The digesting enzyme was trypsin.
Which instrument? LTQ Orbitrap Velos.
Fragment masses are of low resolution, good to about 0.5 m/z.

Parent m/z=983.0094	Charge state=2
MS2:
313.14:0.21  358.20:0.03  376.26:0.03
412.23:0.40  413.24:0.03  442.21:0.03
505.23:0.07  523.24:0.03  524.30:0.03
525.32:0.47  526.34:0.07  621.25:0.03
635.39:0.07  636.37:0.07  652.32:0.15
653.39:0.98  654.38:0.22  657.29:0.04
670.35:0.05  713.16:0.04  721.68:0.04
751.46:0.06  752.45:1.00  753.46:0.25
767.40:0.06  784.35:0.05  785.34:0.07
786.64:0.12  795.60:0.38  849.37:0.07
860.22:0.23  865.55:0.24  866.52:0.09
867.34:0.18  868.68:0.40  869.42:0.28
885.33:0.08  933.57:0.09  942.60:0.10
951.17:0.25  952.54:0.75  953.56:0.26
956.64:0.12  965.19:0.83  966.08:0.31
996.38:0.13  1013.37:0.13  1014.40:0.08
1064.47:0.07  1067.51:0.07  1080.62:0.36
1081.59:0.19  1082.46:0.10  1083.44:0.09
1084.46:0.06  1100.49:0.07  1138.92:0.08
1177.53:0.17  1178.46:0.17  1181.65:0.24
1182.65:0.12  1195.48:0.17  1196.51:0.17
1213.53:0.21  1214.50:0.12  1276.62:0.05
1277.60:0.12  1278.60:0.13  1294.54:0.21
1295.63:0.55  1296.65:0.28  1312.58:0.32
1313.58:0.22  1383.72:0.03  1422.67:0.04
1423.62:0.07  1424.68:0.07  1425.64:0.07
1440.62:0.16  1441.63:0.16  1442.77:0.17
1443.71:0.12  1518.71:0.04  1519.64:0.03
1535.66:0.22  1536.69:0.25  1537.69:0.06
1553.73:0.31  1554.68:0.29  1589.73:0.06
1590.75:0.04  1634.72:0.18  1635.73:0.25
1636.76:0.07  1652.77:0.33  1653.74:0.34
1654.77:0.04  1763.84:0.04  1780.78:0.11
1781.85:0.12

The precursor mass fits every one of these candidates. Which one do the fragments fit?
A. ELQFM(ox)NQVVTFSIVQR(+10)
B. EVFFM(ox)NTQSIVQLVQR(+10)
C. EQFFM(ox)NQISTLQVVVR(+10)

B.

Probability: 99%
Peak assignments: 313.14 (y2+) | 412.23 (y3+) | 525.32 (y4+) | 653.39 (y5+) | 752.45 (y6+) | 865.55 (y7+) | 952.54 (y8+) | 1080.62 (y9+) | 1181.65 (y10+) | 1295.63 (y11+) | 1442.77 (y12+) | 1589.73 (y13+) | 795.60 (y13++) | 868.68 (y14++) | 376.26 (b3+) | 523.24 (b4+) | 670.35 (b5+) | 784.35 (b6+) | 885.33 (b7+) | 1013.37 (b8+) | 1100.49 (b9+) | 1213.53 (b10+) | 1312.58 (b11+) | 1440.62 (b12+) | 1553.73 (b13+) | 1652.77 (b14+) | 1780.78 (b15+) | 635.39 (y5-H2O+) | 636.37 (y5-NH3+) | 1277.60 (y11-H2O+) | 1278.60 (y11-NH3+) | 358.20 (b3-H2O+) | 505.23 (b4-H2O+) | 652.32 (b5-H2O+) | 767.40 (b6-NH3+) | 867.34 (b7-H2O+) | 996.38 (b8-NH3+) | 1195.48 (b10-H2O+) | 1196.51 (b10-NH3+) | 1294.54 (b11-H2O+) | 1422.67 (b12-H2O+) | 1423.62 (b12-NH3+) | 1535.66 (b13-H2O+) | 1536.69 (b13-NH3+) | 1634.72 (b14-H2O+) | 1635.73 (b14-NH3+) | 1763.84 (b15-NH3+) | 413.24 (y3+ M+1) | 526.34 (y4+ M+1) | 654.38 (y5+ M+1) | 753.46 (y6+ M+1) | 866.52 (y7+ M+1) | 953.56 (y8+ M+1) | 1014.40 (b8+ M+1) | 1081.59 (y9+ M+1) | 1182.65 (y10+ M+1) | 1214.50 (b10+ M+1) | 1296.65 (y11+ M+1) | 1313.58 (b11+ M+1) | 1441.63 (b12+ M+1) | 1443.71 (y12+ M+1) | 1537.69 (b13-NH3+ M+1) | 1554.68 (b13+ M+1) | 1590.75 (y13+ M+1) | 1636.76 (b14-NH3+ M+1) | 1653.74 (b14+ M+1) | 1781.85 (b15+ M+1)